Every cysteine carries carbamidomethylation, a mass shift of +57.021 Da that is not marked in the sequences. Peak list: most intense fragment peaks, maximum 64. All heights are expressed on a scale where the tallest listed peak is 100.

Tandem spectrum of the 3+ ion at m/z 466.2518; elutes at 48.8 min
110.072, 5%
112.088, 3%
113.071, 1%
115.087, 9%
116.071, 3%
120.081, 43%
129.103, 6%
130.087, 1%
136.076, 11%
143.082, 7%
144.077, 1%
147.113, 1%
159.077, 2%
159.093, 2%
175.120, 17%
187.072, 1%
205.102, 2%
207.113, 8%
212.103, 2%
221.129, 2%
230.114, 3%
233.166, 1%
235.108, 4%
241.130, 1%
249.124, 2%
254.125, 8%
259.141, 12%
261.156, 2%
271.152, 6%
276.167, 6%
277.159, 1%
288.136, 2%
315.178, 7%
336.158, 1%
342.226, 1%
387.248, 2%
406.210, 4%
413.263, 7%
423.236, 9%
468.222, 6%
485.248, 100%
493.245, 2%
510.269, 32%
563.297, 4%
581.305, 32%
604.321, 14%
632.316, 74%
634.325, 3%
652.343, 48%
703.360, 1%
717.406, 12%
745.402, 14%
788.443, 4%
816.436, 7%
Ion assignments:
175.120,y1
276.167,y2
423.236,y3
510.269,y4
581.305,y5
652.343,y6
271.152,b2
485.248,b4
632.316,b5
745.402,b6
816.436,b7
259.141,y2-NH3
406.210,y3-NH3
493.245,y4-NH3
563.297,y5-H2O
254.125,b2-NH3
468.222,b4-NH3
342.226,a3
604.321,a5
717.406,a6
788.443,a7
115.087,AA-CO internal
143.082,AA internal
159.077,AS internal
207.113,SF-CO internal
212.103,AAS-H2O internal
221.129,FT-CO internal
230.114,AAS internal
235.108,SF internal
249.124,FT internal
336.158,SFT internal
112.088,imm(R-NH3)
120.081,imm(F)
Top hit: NRVDFIAASFTR, 99%
Elemental formula: C62H97N19O18; Calculated monoisotopic mass: 1395.7259 Da; Share of listed intensity explained: 89%; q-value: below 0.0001; Precursor neutral mass: 1395.734 Da; Residues the ladder does not order: N1-R2, V3-D4

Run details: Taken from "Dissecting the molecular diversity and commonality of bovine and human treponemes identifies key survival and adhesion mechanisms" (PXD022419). The sample: material: cell pellet. Protein digestion was performed with trypsin. Data acquired on Q Exactive.